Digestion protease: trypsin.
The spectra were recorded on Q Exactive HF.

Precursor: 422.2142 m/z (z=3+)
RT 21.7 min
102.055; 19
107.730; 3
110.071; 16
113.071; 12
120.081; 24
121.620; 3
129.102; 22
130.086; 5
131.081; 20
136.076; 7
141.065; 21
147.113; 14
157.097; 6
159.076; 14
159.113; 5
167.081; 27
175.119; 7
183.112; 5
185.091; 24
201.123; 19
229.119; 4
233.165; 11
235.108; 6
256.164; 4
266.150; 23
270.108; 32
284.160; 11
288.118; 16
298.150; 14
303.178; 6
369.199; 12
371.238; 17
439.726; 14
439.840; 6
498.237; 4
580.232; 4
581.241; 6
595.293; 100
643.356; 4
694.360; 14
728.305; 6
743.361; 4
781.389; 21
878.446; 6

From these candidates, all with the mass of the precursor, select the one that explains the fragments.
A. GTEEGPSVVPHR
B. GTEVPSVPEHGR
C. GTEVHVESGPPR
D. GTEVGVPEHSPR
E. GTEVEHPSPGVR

Candidate B. Matched b and y ions: 3 for A, 11 for B, 5 for C, 5 for D and 5 for E.

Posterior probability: 0.99
Annotated peaks:
102.055  imm(E)
110.071  imm(H)
131.081  a2
141.065  b2-H2O
157.097  int(PS-CO)
159.076  b2
167.081  int(PS-H2O)
175.119  y1
185.091  int(PS)
201.123  int(EV-CO)
229.119  int(EV)
266.150  int(VPS-H2O)
270.108  b3-H2O
284.160  int(VPS)
288.118  b3
298.150  y5^2+
369.199  y3
439.726  y8^2+
498.237  y4
595.293  y5
694.360  y6
781.389  y7
878.446  y8